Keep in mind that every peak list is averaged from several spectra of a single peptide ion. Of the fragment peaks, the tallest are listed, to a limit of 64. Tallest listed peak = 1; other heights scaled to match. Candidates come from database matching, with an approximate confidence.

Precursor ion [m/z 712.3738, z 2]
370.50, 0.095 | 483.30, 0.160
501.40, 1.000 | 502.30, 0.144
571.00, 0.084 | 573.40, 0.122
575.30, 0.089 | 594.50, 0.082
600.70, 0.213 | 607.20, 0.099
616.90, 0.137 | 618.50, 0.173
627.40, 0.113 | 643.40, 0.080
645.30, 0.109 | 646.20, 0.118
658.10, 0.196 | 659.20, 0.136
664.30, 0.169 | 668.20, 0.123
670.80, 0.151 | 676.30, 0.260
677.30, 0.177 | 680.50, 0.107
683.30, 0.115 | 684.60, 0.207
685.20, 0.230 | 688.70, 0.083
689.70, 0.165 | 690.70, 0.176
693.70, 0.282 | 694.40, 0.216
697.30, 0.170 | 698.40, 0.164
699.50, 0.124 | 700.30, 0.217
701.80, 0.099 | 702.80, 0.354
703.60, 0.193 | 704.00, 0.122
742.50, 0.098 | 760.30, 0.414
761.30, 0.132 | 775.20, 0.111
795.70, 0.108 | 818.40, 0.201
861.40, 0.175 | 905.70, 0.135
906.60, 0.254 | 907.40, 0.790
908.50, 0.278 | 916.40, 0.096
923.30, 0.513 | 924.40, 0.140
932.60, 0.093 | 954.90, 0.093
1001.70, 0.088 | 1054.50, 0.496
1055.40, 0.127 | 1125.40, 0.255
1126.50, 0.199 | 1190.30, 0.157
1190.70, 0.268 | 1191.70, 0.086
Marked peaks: 501.40 y5, 502.30 y5 iso1, 627.40 y11²⁺, 646.20 b6-H2O, 664.30 b6, 760.30 y7, 761.30 y7 iso1, 907.40 y8, 908.50 y8 iso1, 923.30 b8, 924.40 b8 iso1, 1054.50 y9, 1055.40 y9 iso1, 1125.40 y10, 1126.50 y10 iso1, 1190.70 b11, 1191.70 b11 iso1
Top candidate: LGQAFFC[Carbamidomethyl]VPGLSK, 99%
Modifications: carbamidomethylation on C7
Theoretical neutral mass: 1422.7330 Da
Protein: Uncharacterized protein C328.01c (SPAC328.01c, O14116)
Residues whose order the peaks leave open: L1-G2, C7-V8, P9-L11, S12-K13

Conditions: The sample was sourced from Schizosaccharomyces pombe. Fragmentation used: CID. Fragment masses are of low resolution, good to about 0.5 m/z.